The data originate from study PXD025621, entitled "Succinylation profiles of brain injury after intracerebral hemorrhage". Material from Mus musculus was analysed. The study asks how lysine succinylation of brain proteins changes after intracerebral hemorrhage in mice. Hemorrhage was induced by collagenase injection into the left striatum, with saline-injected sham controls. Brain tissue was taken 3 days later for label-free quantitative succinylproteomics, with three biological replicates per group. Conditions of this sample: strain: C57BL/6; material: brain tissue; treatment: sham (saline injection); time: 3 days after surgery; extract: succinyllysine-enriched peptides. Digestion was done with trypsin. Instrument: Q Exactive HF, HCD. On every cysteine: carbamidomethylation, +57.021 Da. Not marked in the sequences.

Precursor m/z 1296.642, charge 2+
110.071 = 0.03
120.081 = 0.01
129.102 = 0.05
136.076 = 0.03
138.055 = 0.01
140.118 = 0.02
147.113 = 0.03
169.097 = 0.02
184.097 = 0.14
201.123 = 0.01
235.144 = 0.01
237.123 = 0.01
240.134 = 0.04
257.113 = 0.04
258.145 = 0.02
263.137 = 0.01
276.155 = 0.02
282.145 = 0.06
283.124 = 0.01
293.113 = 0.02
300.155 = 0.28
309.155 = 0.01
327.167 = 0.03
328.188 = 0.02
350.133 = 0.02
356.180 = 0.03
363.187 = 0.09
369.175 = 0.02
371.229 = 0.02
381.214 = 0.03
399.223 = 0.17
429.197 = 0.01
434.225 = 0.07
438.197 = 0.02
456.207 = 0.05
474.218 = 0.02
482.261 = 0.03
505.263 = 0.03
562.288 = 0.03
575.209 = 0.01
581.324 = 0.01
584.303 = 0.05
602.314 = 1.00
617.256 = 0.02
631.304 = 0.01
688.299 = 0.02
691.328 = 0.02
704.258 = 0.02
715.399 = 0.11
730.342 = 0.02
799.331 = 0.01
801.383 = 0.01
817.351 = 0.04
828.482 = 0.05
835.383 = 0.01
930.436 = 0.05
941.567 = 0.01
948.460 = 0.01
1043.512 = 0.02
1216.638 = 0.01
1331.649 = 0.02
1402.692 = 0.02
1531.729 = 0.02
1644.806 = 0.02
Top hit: AK(succ)VYEGSILEADCDILIPAASEK - secure
Molecular formula: C113H182N26O41S; Calculated monoisotopic mass: 2591.2677 Da; Neutral mass: 2591.269 Da; Order not fixed by the main ion series: A1-K2, G6-S7, D12-D14
Marked peaks:
129.102,y1-18
136.076,imm(Y)
147.113,y1
169.097,int(PA)
201.123,int(SI)
235.144,int(VY-28)
240.134,int(PAA)
258.145,y2-18
263.137,int(VY)
276.155,y2
282.145,b2-18
293.113,int(YE)
300.155,b2
327.167,int(PAAS)
328.188,int(K(succ)V)
350.133,int(YEG)
363.187,y3
371.229,a3
381.214,b3-18
399.223,b3
429.197,int(LEAD)
434.225,y4
456.207,int(PAASE)
505.263,y5
562.288,b4
584.303,y6-18
602.314,y6
691.328,b5
715.399,y7
730.342,b6-18
817.351,b14-18^2
828.482,y8
835.383,b7
930.436,b16-18^2
941.567,y9
948.460,b8
1331.649,y12
1402.692,y13
1531.729,y14
1644.806,y15